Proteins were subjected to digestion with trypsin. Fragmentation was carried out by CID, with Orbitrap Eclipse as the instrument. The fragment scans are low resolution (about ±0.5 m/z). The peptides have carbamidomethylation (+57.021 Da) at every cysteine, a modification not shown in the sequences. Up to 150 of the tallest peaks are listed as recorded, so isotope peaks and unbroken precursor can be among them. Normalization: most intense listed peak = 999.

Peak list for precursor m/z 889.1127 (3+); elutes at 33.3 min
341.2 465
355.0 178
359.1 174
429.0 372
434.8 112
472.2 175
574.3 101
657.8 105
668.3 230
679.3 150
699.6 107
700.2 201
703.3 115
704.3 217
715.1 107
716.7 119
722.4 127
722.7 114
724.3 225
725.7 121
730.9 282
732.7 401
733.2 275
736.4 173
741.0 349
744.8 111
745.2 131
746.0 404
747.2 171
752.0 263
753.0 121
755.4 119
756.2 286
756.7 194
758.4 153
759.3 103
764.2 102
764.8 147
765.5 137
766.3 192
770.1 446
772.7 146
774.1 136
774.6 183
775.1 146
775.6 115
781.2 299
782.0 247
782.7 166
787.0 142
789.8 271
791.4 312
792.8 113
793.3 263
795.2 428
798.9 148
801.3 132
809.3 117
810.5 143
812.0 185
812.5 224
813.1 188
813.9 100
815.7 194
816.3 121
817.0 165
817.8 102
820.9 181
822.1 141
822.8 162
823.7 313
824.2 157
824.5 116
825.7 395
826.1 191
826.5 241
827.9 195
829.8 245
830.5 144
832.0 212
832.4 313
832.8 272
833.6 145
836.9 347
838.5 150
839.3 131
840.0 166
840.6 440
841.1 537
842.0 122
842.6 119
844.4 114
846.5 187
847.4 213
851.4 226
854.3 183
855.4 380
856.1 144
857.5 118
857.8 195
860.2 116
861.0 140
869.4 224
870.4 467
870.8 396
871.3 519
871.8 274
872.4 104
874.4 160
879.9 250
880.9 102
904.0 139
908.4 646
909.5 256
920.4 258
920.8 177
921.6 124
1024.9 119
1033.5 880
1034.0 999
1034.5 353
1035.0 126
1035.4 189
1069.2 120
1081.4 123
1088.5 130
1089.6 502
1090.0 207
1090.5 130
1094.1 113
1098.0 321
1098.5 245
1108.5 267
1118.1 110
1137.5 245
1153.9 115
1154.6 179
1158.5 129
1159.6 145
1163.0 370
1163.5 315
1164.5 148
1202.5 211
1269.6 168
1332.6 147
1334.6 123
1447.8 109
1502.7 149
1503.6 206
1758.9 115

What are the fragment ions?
{"341.2": "y3", "359.1": "b3", "472.2": "b4", "703.3": "y13++", "715.1": "b14++", "752.0": "y14++", "840.6": "b24+++", "855.4": "y24+++", "870.4": "b17-H2O++ or a9", "908.4": "y8", "909.5": "y8 iso1", "1033.5": "y20++", "1098.0": "y21++", "1098.5": "b21++", "1108.5": "y10", "1163.0": "b22++", "1163.5": "b11", "1164.5": "b11 iso1", "1334.6": "y12", "1502.7": "y14"}

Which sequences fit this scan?
  TAWLQGGLAHKPAPEEAPPDEEPPK (confident)

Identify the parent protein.
Rod outer segment membrane protein 1 (Rom1, P32958), residues 321 to 345.

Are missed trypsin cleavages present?
No missed cleavages.

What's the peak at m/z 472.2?
That's b4 at m/z 472.2, in other words the first 4 residues (TAWL), charge 1+.

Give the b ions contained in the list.
b3, b4, b11, b14, b21, b22 and b24.